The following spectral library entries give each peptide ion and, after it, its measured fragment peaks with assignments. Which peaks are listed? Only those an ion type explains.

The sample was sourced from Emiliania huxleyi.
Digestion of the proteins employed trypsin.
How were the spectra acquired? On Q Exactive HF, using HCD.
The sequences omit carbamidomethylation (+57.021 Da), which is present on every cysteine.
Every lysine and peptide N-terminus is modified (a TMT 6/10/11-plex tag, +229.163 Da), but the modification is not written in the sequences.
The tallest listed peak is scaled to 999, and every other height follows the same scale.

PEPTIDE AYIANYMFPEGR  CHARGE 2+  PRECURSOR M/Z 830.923
230.17 <999> "cleaved tag"
301.21 <217> "b1"
464.27 <147> "b2"
630.38 <145> "b4-H2O"
273.21 <139> "a1"
136.08 <124> "imm(Y)"
175.12 <119> "y1"
232.14 <116> "y2"
120.08 <80> "imm(F)"
577.36 <71> "b3"
762.43 <70> "b5"
436.28 <63> "a2"
158.09 <57> "y1-NH3"
925.50 <53> "b6"
648.39 <51> "b4"
441.21 <36> "y4-NH3"
458.24 <35> "y4"
Confidence in the match: 99%

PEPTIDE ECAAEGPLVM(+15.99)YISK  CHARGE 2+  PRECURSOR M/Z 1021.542
230.17 <999> "cleaved tag"
376.28 <352> "y1"
661.32 <350> "b4"
463.31 <334> "y2"
359.21 <311> "b1"
590.28 <309> "b3"
519.24 <265> "b2"
331.22 <190> "a1"
790.36 <172> "b5"
989.54 <167> "prec-CH4SO++"
576.39 <157> "y3"
562.29 <148> "a3"
491.25 <142> "a2"
847.38 <140> "b6"
822.49 <139> "y5-CH4SO"
183.15 <124> "internal PL-CO"
1057.52 <100> "b8"
136.08 <98> "imm(Y)"
633.32 <97> "a4"
762.37 <83> "a5"
739.45 <77> "y4"
211.14 <74> "internal PL"
1188.72 <35> "y9-CH4SO"
1156.59 <35> "b9"
1029.52 <32> "a8"
944.43 <31> "b7"
Confidence in the match: 99%